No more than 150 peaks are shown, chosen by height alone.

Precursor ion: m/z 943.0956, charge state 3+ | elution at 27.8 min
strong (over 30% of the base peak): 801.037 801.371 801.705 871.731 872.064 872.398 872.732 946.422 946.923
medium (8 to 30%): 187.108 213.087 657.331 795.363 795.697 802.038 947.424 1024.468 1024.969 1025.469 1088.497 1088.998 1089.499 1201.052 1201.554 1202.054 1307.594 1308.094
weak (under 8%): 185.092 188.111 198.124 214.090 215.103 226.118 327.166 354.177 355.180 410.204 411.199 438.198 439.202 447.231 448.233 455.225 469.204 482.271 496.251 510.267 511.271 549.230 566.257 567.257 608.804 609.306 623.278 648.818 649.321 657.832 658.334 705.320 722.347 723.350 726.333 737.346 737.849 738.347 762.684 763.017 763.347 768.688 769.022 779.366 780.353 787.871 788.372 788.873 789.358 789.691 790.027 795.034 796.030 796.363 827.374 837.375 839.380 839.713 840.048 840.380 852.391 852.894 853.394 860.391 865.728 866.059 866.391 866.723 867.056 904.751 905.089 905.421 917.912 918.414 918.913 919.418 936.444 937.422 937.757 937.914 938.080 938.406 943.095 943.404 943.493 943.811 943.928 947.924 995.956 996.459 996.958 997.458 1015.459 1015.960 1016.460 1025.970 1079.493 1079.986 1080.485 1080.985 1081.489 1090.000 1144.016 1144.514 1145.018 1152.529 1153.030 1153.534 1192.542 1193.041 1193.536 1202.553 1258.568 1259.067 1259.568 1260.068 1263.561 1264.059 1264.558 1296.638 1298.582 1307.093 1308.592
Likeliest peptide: DVPDPQQGVGMETC[+57.0215]PPQTTARDSQGR [very strong]
Mods: carbamidomethylation on C14 | Chemical formula: C113H183N37O44S2 | Theoretical neutral mass: 2826.2661 Da | Mass error: -0.4 ppm | Bonds covered: 18 of 25 | Stretches of unproven order: P16-Q17, T18-D22, S23-Q24, G25-R26
Peak assignments: y4 at 447.231 | y9^2 at 496.251 | y11^2 at 608.804 | y12^2 at 657.331 | y13^2 at 737.346 | y14^2 at 787.871 | y15^2 at 852.391 | y16^2 at 917.912 | y17^2 at 946.422 | y18^2 at 995.956 | y19^2 at 1024.468 | y20^2 at 1088.497 | y21^2 at 1152.529 | y22^2 at 1201.052 | y23^2 at 1258.568 | y23^3 at 839.380 | y24^2 at 1307.093 | y24^3 at 871.731 | y25^3 at 904.751 | b2 at 215.103 | b7 at 780.353 | b8 at 837.375 | b9 at 936.444 | b24^2 at 1298.582 | y12-NH3 at 1296.638 | y12-NH3^2 at 648.818 | y19-H2O^2 at 1015.459 | y20-H2O^2 at 1079.493 | y20-NH3^2 at 1079.986 | y21-NH3^2 at 1144.016 | y22-NH3^2 at 1192.542 | a2 at 187.108 | precursor-NH3^3 at 937.422 | precursor^3 at 943.095 | int PD-CO at 185.092 | int PQ-CO at 198.124 | int PD at 213.087 | int PQ at 226.118 | int PQT at 327.166 | int PQQ at 354.177 | int PQQG at 411.199 | int PDPQ at 438.198 | int DPQQ at 469.204 | int PQQGV at 510.267 | int PDPQQ at 566.257 | int PDPQQG at 623.278 | a2 M+1 at 188.111 | int PD M+1 at 214.090 | int PQQ M+1 at 355.180 | int PDPQ M+1 at 439.202 | y4 M+1 at 448.233 | int PQQGV M+1 at 511.271 | int PDPQQ M+1 at 567.257 | y11^2 M+1 at 609.306 | y12-NH3^2 M+1 at 649.321 | y12^2 M+1 at 657.832 | y12^2 M+2 at 658.334 | y13^2 M+1 at 737.849 | y13^2 M+2 at 738.347 | y14^2 M+1 at 788.372 | y14^2 M+2 at 788.873 | y23^3 M+1 at 839.713 | y23^3 M+2 at 840.048 | y23^3 M+3 at 840.380 | y15^2 M+1 at 852.894 | y15^2 M+2 at 853.394 | y24^3 M+1 at 872.064 | y24^3 M+2 at 872.398 | y24^3 M+3 at 872.732 | y25^3 M+1 at 905.089 | y25^3 M+2 at 905.421 | y16^2 M+1 at 918.414 | y16^2 M+2 at 918.913 | y16^2 M+3 at 919.418 | precursor-NH3^3 M+1 at 937.757 | y17^2 M+1 at 946.923 | y17^2 M+2 at 947.424 | y17^2 M+3 at 947.924 | y18^2 M+1 at 996.459 | y18^2 M+2 at 996.958 | y18^2 M+3 at 997.458 | y19-H2O^2 M+1 at 1015.960 | y19-H2O^2 M+2 at 1016.460 | y19^2 M+1 at 1024.969 | y19^2 M+2 at 1025.469 | y19^2 M+3 at 1025.970 | y20-NH3^2 M+1 at 1080.485 | y20-NH3^2 M+2 at 1080.985 | y20-NH3^2 M+3 at 1081.489 | y20^2 M+1 at 1088.998 | y20^2 M+2 at 1089.499 | y20^2 M+3 at 1090.000 | y21-NH3^2 M+1 at 1144.514 | y21-NH3^2 M+2 at 1145.018 | y21^2 M+1 at 1153.030 | y21^2 M+2 at 1153.534 | y22-NH3^2 M+1 at 1193.041 | y22-NH3^2 M+2 at 1193.536 | y22^2 M+1 at 1201.554 | y22^2 M+2 at 1202.054 | y22^2 M+3 at 1202.553 | y23^2 M+1 at 1259.067 | y23^2 M+2 at 1259.568 | y23^2 M+3 at 1260.068 | y24^2 M+1 at 1307.594 | y24^2 M+2 at 1308.094 | y24^2 M+3 at 1308.592

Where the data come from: The sample: run type: standard. Precursor fragmentation: HCD. Sample: chemically synthesised peptides.